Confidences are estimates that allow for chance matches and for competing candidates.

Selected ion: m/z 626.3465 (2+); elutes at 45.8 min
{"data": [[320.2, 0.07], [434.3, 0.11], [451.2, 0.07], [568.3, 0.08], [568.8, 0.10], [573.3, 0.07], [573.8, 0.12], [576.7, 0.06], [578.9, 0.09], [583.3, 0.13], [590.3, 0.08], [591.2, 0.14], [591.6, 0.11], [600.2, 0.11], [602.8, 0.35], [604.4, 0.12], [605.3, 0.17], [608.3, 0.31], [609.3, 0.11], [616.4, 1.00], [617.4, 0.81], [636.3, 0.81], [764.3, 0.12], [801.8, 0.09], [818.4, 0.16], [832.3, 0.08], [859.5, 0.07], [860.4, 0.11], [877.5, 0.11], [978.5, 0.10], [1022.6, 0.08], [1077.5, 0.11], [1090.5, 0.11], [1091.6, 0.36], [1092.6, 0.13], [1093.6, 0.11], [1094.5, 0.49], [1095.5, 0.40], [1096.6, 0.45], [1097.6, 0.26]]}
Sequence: [TMTpro]-ESDAGLTVR
Confidence: almost certain
Formula: C46[13C]7H91N13[15N]2O19 | Monoisotopic mass: 1250.6791 Da | Explained intensity: 35% | Backbone bonds with an ion: 6 of 8 | Source protein: Oxygen sensor histidine kinase NreB (KY5_3696, A0A291QB66) | Protein positions: 270-278 | Protein's organism: Streptomyces formicae | Order taken from the database: S2-D3, A4-G5
Assigned peaks: y6 = 616.4; b3 = 636.3; a3 = 608.3; y8 = 818.4; b5 = 764.3; b8 = 1077.5; b6 = 877.5; b1 = 434.3; b7 = 978.5; b6-H2O = 859.5

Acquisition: Sampled organism(s): Streptomyces formicae. Experimental condition: material: whole-cell biomass; medium: SFM agar; time: 5 days growth. The proteins underwent trypsin digestion. Recorded with CID fragmentation (instrument: Orbitrap Eclipse). Low-resolution MS/MS; allow 0.5 m/z on fragment masses.